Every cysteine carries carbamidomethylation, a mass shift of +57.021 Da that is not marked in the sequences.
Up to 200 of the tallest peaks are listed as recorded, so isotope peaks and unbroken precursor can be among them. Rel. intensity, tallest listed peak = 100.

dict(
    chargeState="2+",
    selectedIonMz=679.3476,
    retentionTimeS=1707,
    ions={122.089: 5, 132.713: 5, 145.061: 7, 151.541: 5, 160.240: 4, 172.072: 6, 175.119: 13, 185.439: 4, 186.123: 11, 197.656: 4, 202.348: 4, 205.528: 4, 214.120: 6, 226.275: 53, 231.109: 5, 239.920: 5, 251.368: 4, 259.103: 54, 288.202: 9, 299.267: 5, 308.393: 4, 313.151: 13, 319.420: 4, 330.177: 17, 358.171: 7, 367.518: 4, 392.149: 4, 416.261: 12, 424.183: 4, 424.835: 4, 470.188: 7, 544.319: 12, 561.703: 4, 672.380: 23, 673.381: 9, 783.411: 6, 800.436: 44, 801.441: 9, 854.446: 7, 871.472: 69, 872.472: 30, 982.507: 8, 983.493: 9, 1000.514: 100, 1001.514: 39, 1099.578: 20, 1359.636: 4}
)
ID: SGNVEAQQQQLR - almost certain, 99%
Modified residues: none | Bonds covered: 10 of 11 | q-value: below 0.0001 | Protein match: Peptidase M50 domain-containing protein (CHLRE_03g206929v5, A0A2K3DZR6) | Protein's organism: Chlamydomonas reinhardtii | Precursor neutral mass: 1356.681 Da
Peak assignments:
145.06	b2+
172.07	int GN
175.12	y1+
186.12	int NV-CO
214.12	int NV
231.11	a3+
259.10	b3+
288.20	y2+
330.18	a4+
358.17	b4+
416.26	y3+
470.19	b5-NH3+
544.32	y4+
672.38	y5+
673.38	y5+ 13C
783.41	y6-NH3+
800.44	y6+
801.44	y6+ 13C
854.45	y7-NH3+
871.47	y7+
872.47	y7+ 13C
982.51	y8-H2O+
983.49	y8-NH3+
1000.51	y8+
1001.51	y8+ 13C
1099.58	y9+

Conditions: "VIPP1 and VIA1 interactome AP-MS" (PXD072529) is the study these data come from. Organisms in this study: Synechocystis sp. PCC 6803 and Chlamydomonas reinhardtii. Sample conditions: extract: co-immunoprecipitation eluate, in-gel trypsin digest. Digestion protease: trypsin. Peptides were fragmented with HCD.